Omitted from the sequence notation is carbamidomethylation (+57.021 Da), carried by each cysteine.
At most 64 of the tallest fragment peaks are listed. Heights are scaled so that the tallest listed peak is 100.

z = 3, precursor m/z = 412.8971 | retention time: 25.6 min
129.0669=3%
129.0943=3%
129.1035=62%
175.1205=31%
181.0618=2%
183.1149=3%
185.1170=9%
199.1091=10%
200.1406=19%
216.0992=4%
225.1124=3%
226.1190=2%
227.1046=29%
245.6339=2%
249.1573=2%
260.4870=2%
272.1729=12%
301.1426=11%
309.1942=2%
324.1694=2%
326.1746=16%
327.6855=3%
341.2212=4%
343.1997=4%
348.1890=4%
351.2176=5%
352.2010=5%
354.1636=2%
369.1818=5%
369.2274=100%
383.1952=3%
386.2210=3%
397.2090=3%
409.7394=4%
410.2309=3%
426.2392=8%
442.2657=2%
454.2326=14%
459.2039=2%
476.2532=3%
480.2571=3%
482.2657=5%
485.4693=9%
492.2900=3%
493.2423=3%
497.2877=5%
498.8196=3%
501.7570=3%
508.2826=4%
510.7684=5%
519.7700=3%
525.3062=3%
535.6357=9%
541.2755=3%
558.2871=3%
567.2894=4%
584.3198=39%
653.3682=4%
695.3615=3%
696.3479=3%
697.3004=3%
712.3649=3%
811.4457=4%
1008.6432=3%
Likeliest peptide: AKPEVQSQPPR (confidence 99%)
Mods: none; Theoretical neutral mass: 1235.6622 Da; Precursor mass error: +5.8 ppm; Matched intensity: 64%; Organism: Homo sapiens
Peak assignments: y1 = 175.1205, b2-NH3 = 183.1149, y3(2+) = 185.1170, int. PE-CO = 199.1091, b2 = 200.1406, int. QS = 216.0992, int. QP = 226.1190, int. PE = 227.1046, y2 = 272.1729, int. PEV = 326.1746, y3-H2O = 351.2176, y3-NH3 = 352.2010, y3 = 369.2274, b4 = 426.2392, int. PEVQ = 454.2326, y4-NH3 = 480.2571, y4 = 497.2877, b5-NH3 = 508.2826, y9-NH3(2+) = 510.7684, b5 = 525.3062, y5-NH3 = 567.2894, y5 = 584.3198, b6 = 653.3682, y6-NH3 = 695.3615, y7 = 811.4457

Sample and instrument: The sample was obtained from Homo sapiens. Fragmentation method: HCD.